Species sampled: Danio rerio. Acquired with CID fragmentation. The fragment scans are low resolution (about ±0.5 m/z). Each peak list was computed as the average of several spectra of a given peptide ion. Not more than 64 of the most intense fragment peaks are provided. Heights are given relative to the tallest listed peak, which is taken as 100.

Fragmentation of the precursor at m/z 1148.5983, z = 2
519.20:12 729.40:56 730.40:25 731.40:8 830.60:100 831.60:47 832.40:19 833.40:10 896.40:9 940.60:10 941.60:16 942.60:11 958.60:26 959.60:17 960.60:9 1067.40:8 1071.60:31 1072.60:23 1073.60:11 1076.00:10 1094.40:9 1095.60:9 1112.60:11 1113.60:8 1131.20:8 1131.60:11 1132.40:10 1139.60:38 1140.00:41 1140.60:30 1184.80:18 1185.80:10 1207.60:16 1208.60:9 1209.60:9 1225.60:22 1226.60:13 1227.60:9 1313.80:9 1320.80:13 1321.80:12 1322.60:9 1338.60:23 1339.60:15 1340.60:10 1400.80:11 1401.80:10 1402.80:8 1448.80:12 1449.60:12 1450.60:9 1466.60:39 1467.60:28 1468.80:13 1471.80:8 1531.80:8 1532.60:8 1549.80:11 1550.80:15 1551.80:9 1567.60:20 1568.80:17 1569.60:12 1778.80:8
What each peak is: {"y4": 519.20, "y6": 729.40, "y7": 830.60, "y8": 958.60, "y9": 1071.60, "y10": 1184.80, "y11": 1313.80, "y12": 1400.80, "y13": 1471.80, "b8": 896.40, "b10": 1112.60, "b11": 1225.60, "b12": 1338.60, "b13": 1466.60, "b14": 1567.60, "y8-H2O": 940.60, "b10-H2O": 1094.40, "b11-H2O": 1207.60, "b13-H2O": 1448.80, "b13-NH3": 1449.60, "b14-H2O": 1549.80, "b14-NH3": 1550.80, "precursor-H2O++": 1140.00, "y6 isotope": 730.40, "y7 isotope": 831.60, "y8 isotope": 959.60, "y9 isotope": 1072.60, "b10 isotope": 1113.60, "y10 isotope": 1185.80, "b11-H2O isotope": 1208.60, "b11 isotope": 1226.60, "b12 isotope": 1339.60, "y12 isotope": 1401.80, "b13-NH3 isotope": 1450.60, "b13 isotope": 1467.60, "b14-NH3 isotope": 1551.80}
Peptide call: GSLQYEFASEILQTPIQLMK
Certainty: fairly confident, 90%
Other contenders: none
Mods: none; Elemental formula: C104H166N24O32S; Calculated mass: 2295.1821 Da; Cleavages seen: 9 of 19; Stretches of unproven order: G1-F7, P15-I16, Q17-K20